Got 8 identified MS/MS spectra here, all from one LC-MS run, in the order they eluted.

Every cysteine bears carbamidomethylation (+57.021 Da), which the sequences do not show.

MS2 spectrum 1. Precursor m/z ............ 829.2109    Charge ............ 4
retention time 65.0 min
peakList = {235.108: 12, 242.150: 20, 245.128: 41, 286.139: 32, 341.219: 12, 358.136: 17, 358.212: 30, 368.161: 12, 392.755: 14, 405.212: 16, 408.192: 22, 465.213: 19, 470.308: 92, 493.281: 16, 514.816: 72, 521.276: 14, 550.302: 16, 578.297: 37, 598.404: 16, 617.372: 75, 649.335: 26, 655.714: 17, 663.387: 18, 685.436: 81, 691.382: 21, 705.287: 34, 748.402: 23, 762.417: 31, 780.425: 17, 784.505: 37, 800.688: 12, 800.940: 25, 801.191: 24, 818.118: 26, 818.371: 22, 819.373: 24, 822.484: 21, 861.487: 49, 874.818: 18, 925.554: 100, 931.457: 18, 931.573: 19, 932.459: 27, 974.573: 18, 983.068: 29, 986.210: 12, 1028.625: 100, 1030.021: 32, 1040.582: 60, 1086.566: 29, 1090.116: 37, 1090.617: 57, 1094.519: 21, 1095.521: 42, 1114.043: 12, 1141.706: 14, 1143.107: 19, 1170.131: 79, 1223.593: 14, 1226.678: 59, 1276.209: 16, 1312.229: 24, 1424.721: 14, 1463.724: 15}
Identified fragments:
internal GIA: 242.15
internal PF: 245.13
internal GIAV: 341.22
b3: 358.21
internal FYG: 368.16
y7^2+: 392.76
internal YGIA: 405.21
internal PFY: 408.19
internal PFYG: 465.21
y4: 470.31
a4: 493.28
y9^2+: 514.82
b4: 521.28
a5: 550.30
b5: 578.30
y5: 598.40
y16^3+: 617.37
internal PFYGIA: 649.34
y17^3+: 655.71
a6: 663.39
y6: 685.44
b6: 691.38
b7: 762.42
y20^3+: 780.43
y7: 784.51
y28^4+: 800.69
y28^4+ isotope: 800.94
y28^4+ 2nd isotope: 801.19
y21^3+: 818.12
b8: 861.49
y23^3+: 874.82
y16^2+: 925.55
y8: 931.57
b9: 974.57
y17^2+: 983.07
y9: 1028.63
b18^2+: 1030.02
y18^2+: 1040.58
b19^2+: 1086.57
y19^2+: 1090.12
y19^2+ isotope: 1090.62
y10: 1141.71
b20^2+: 1143.11
y20^2+: 1170.13
y21^2+: 1226.68
y22^2+: 1276.21
b13: 1463.72
Peptide: LPFYGIAVLCVDDPNVREILPFVSKPVVR with an M+1 precursor
Estimated confidence: 0.98
Cleavages seen: 20 of 28 | Measured neutral mass: 3312.814 Da (M+1 peak)

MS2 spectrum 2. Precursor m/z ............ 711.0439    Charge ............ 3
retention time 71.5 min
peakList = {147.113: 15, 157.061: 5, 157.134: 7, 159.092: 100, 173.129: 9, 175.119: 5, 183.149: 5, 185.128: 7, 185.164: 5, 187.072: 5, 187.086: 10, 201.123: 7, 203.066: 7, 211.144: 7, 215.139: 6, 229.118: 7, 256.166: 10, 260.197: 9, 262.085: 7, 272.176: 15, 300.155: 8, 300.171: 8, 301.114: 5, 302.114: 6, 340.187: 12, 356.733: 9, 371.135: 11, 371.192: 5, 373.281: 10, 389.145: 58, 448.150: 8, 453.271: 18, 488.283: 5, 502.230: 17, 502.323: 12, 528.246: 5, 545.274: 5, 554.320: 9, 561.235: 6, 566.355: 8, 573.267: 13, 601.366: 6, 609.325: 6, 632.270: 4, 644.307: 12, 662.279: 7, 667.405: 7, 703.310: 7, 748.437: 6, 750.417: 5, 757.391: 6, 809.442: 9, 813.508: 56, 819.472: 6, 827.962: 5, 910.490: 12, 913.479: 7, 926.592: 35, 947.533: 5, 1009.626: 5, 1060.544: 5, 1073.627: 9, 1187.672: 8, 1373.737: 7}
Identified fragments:
y1: 147.11
internal LA-28: 157.13
W immonium: 159.09
internal PI-28: 183.15
internal LA: 185.13
internal DA: 187.07
internal LD-28: 201.12
b2: 203.07
internal PI: 211.14
internal LT: 215.14
internal LD: 229.12
internal LAA: 256.17
y2: 260.20
internal NM[Oxidation]: 262.09
internal WL-28: 272.18
internal ALD: 300.16
internal WL: 300.17
internal DAN: 301.11
internal DW: 302.11
internal PIE: 340.19
y6^2+: 356.73
b3-18: 371.14
internal AALD: 371.19
y3: 373.28
b3: 389.15
internal DANM[Oxidation]: 448.15
internal PIEL: 453.27
b4: 502.23
y4: 502.32
a5: 545.27
internal PIELI: 566.36
b5: 573.27
b6: 644.31
b7: 757.39
y7: 813.51
y8: 926.59
y9-64: 1009.63
y9: 1073.63
y10: 1187.67
y12: 1373.74
Peptide: SDWLAALDANM[Oxidation]LTPIELIK with an M+1 precursor
Estimated confidence: 0.99
Cleavages seen: 15 of 18 | Measured neutral mass: 2130.110 Da (M+1 peak)

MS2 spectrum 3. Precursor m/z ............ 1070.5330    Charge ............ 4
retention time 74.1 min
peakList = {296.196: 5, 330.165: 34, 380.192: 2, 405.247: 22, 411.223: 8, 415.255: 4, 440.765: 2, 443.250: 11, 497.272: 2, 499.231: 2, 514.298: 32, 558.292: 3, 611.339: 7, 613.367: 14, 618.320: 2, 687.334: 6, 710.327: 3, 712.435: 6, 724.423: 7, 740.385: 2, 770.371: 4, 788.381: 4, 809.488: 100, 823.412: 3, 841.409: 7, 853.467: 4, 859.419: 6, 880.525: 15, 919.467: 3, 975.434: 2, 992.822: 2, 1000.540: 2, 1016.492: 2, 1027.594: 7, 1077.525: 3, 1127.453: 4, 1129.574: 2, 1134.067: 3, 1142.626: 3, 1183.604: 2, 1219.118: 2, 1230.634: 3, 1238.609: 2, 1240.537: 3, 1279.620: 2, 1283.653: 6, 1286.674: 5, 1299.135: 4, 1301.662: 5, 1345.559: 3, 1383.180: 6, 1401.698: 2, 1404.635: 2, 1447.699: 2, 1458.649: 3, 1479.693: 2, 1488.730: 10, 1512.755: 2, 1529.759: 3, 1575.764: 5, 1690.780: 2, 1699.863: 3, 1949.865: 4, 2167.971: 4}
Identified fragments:
internal PVV: 296.20
b3: 330.17
internal APNP: 380.19
y7^2+: 405.25
internal PAIE: 411.22
a4: 415.26
y8^2+: 440.77
b4: 443.25
y4-17: 497.27
internal PACAV: 499.23
y4: 514.30
internal PAIEF: 558.29
b6: 611.34
y5: 613.37
internal PAIEFE: 687.33
y6: 712.44
b7: 724.42
y7: 809.49
b8: 853.47
y8: 880.53
y28^3+: 992.82
b9: 1000.54
y29^3+: 1016.49
y9: 1027.59
y20^2+: 1077.53
b10: 1129.57
y21^2+: 1134.07
y10: 1142.63
y22^2+: 1183.60
y23^2+: 1219.12
b11: 1230.63
b12-18: 1283.65
y12: 1286.67
y24^2+: 1299.14
b12: 1301.66
y26^2+: 1383.18
y13: 1401.70
y28^2+: 1488.73
b14: 1512.76
y15: 1529.76
b32-17^2+: 1690.78
y17: 1699.86
Peptide: SELLPAIEFETAPNPACAVIWMHGLGADGSDFAPVVPELR with an M+2 precursor
Estimated confidence: 0.99
Cleavages seen: 26 of 39 | Measured neutral mass: 4278.103 Da (M+2 peak)

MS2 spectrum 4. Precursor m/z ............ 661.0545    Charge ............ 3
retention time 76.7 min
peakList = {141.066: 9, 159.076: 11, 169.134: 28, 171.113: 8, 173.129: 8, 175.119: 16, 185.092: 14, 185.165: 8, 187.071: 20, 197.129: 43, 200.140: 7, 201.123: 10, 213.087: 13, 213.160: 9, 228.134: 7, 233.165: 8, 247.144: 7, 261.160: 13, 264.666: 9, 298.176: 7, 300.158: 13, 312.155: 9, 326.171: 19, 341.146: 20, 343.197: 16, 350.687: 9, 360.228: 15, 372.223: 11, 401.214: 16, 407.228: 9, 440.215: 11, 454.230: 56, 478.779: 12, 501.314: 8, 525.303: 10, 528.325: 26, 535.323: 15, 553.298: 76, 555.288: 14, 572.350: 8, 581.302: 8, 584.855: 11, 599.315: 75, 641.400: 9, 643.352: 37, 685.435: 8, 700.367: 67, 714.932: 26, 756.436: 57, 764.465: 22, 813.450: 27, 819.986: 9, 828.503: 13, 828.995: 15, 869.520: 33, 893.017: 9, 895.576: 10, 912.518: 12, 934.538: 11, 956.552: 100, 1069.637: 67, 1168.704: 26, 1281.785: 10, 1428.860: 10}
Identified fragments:
internal GE-28: 159.08
a2: 169.13
internal LS-28: 173.13
internal LV-28: 185.17
internal GE: 187.07
b2: 197.13
internal QV-28: 200.14
internal LS: 201.12
internal LV: 213.16
internal QV: 228.13
internal FL-28: 233.17
internal VF: 247.14
internal FL: 261.16
y4^2+: 264.67
a3: 298.18
b3: 326.17
internal VFL: 360.23
y3: 372.22
b4: 454.23
y8^2+: 478.78
a5: 525.30
y4: 528.33
y9^2+: 535.32
b5: 553.30
y10^2+: 584.86
y11^2+: 641.40
y5: 643.35
b6: 700.37
y12^2+: 714.93
y6: 756.44
y13^2+: 764.47
b7: 813.45
y14-17^2+: 819.99
y14^2+: 828.50
y7: 869.52
y15^2+: 893.02
b8: 912.52
y8: 956.55
y9: 1069.64
y10: 1168.70
y11: 1281.79
y12: 1428.86
Peptide: [Delta:H(2)C(2)]-LGEQVFLVLSLLDRPQK
Estimated confidence: 0.85
Could also be: anything else, probability 0.15
Cleavages seen: 13 of 16 | Measured neutral mass: 1980.142 Da

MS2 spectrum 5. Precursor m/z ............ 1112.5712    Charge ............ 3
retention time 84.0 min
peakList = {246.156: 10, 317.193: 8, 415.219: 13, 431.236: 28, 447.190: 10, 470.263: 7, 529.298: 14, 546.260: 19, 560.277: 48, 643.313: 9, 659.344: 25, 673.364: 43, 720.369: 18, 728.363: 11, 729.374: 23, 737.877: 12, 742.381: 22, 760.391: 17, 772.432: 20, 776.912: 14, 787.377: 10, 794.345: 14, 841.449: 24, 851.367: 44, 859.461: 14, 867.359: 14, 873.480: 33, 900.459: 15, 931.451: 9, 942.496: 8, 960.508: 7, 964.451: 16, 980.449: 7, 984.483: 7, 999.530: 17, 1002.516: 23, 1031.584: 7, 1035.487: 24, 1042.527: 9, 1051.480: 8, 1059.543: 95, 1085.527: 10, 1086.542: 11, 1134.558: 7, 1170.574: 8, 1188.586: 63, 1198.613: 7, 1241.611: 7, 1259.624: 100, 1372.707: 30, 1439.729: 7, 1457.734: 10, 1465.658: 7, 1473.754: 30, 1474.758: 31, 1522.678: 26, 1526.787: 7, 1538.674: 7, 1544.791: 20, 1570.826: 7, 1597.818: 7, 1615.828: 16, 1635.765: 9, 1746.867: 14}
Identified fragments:
y2: 246.16
y3: 317.19
b4: 415.22
y4: 431.24
internal VTDM: 447.19
internal ENLL: 470.26
b5: 546.26
y5: 560.28
b6: 659.34
y6: 673.36
b7-18: 742.38
b7: 760.39
y7: 772.43
b8-18: 841.45
b8: 859.46
y8: 873.48
b9-18: 942.50
b9: 960.51
y9: 1002.52
y10: 1059.54
y11-18: 1170.57
y11: 1188.59
y12-18: 1241.61
y12: 1259.62
y13: 1372.71
y14: 1473.75
b14: 1474.76
y15-18: 1526.79
y15: 1544.79
y16-18: 1597.82
y16: 1615.83
y17: 1746.87
Peptide: VVTDMITVTGTENLLMAATLAEGETVLENAAR with an M+2 precursor
Estimated confidence: 0.99
Cleavages seen: 23 of 31 | Measured neutral mass: 3334.692 Da (M+2 peak)

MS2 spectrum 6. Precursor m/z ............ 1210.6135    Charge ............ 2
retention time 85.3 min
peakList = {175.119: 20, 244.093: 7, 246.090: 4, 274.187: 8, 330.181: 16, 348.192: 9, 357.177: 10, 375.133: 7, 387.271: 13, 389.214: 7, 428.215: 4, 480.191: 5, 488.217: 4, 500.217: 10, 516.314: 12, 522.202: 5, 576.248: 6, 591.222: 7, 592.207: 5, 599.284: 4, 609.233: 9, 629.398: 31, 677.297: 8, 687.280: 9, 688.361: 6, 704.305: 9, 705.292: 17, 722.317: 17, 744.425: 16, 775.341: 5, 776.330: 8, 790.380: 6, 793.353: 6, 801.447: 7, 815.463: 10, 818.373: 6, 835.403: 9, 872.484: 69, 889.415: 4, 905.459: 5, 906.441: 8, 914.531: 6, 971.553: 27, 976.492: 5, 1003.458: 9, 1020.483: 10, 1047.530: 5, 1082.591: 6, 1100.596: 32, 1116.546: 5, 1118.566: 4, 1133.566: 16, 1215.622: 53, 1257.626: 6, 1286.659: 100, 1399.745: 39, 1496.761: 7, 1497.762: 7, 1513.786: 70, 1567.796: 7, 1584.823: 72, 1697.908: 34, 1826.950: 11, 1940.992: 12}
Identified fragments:
y1: 175.12
internal NE: 244.09
internal MN: 246.09
y2: 274.19
b3-18: 330.18
b3: 348.19
internal NEL: 357.18
internal MNE: 375.13
y3: 387.27
internal NELA: 428.22
internal SFMN: 480.19
internal MNEL: 488.22
y4: 516.31
internal FMNE: 522.20
b5-17: 576.25
y5: 629.40
b6-18: 704.31
b6-17: 705.29
b6: 722.32
y6: 744.43
y7: 815.46
b7-17: 818.37
b7: 835.40
y8: 872.48
b8-17: 889.42
y17-17^2+: 905.46
b8: 906.44
y9: 971.55
b9-17: 1003.46
b9: 1020.48
y10-18: 1082.59
y10: 1100.60
b10-17: 1116.55
b10: 1133.57
y11: 1215.62
y12: 1286.66
y13: 1399.75
y14-17: 1496.76
y14-17 isotope: 1497.76
y14: 1513.79
y15-17: 1567.80
y15: 1584.82
y16: 1697.91
y17: 1826.95
y18: 1940.99
Peptide: ISFMNELANLADEVGADIELVR with an M+1 precursor
Estimated confidence: 0.99
Cleavages seen: 19 of 21 | Measured neutral mass: 2419.212 Da (M+1 peak)

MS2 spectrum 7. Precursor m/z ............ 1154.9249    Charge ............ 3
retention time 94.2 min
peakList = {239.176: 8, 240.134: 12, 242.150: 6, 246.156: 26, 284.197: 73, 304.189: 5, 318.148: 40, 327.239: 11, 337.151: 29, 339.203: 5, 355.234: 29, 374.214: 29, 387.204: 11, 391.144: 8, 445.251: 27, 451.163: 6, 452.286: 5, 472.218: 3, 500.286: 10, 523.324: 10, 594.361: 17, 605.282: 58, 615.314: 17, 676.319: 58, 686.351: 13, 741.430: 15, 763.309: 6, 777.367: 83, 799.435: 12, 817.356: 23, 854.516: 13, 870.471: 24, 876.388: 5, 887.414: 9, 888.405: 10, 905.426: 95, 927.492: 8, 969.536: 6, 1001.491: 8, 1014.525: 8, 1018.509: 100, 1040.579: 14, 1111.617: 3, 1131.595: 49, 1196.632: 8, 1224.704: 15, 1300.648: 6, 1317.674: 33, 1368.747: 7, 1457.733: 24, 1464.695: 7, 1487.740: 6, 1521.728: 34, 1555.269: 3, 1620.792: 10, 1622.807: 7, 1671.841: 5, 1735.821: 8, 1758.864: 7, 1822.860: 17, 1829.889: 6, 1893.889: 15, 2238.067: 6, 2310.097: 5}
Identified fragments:
internal APA: 240.13
internal LQ: 242.15
y2: 246.16
b3: 284.20
a4: 327.24
b4: 355.23
y3: 374.21
internal PAAF: 387.20
internal GM[Oxidation]W: 391.14
y4: 445.25
b5: 452.29
internal PAAFI: 500.29
b6: 523.32
b7: 594.36
y5: 605.28
internal PAAFID: 615.31
y6: 676.32
b8: 741.43
y7: 777.37
b9: 854.52
y8-18: 887.41
y8-17: 888.41
y8: 905.43
b10: 969.54
y9-17: 1001.49
y9: 1018.51
b11: 1040.58
y10: 1131.60
b13: 1224.70
y11-17: 1300.65
y11: 1317.67
b15: 1368.75
y13-64: 1457.73
y12: 1464.70
y13: 1521.73
y14: 1620.79
y15: 1735.82
y16-64: 1758.86
y16: 1822.86
y17-64: 1829.89
y17: 1893.89
y21: 2238.07
Peptide: GLLAPAAFIDALAGSSIASDVGM[Oxidation]WLLQTACAQAR with an M+1 precursor
Estimated confidence: 0.99
Cleavages seen: 27 of 33 | Measured neutral mass: 3461.753 Da (M+1 peak)

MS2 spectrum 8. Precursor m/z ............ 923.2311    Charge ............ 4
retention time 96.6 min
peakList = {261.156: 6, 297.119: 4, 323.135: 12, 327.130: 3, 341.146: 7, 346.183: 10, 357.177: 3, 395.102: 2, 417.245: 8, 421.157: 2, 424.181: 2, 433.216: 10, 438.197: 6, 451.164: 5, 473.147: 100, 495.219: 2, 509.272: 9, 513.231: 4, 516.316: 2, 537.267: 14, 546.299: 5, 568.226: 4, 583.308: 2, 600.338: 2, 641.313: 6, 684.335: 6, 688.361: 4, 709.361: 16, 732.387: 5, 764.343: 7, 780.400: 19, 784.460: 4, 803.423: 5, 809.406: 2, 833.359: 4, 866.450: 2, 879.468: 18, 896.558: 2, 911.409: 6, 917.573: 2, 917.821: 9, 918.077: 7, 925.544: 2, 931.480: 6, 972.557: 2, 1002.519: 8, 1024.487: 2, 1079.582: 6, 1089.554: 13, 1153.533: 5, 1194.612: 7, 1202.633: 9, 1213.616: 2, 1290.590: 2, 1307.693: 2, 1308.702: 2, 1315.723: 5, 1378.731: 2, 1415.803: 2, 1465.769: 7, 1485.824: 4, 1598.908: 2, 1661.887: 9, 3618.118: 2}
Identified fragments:
y2: 261.16
b3-18: 327.13
y4: 417.25
b4-18: 424.18
b5-18: 495.22
b5: 513.23
y5: 516.32
internal PFELL: 600.34
internal PATELE: 641.31
y7: 732.39
y8: 803.42
b9: 911.41
y9: 931.48
y10: 1002.52
b10: 1024.49
y11: 1089.55
b11: 1153.53
y12: 1202.63
y13: 1315.72
y15: 1485.82
y16: 1598.91
Peptide: ETNPAPATELEYSSPFELLIAVLLSAQATDVGVNK with an M+2 precursor
Estimated confidence: 0.90
Cleavages seen: 16 of 34 | Measured neutral mass: 3688.895 Da (M+2 peak)

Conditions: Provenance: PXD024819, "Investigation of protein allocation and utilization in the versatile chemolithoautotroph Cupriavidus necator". The biological source of the sample is Cupriavidus necator H16. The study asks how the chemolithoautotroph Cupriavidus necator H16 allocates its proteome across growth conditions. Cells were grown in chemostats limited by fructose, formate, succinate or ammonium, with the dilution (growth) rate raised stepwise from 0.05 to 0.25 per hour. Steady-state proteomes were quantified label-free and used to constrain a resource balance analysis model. Sample details: strain: H16 (DSM 428); genome: GCA_000009285.2; material: whole cells; setting: chemostat steady state; medium: minimal medium, ammonium limitation (fructose carbon source); dilution rate: 0.25 per hour. Protein digestion was performed with trypsin. Which instrument and fragmentation? Q Exactive HF and HCD.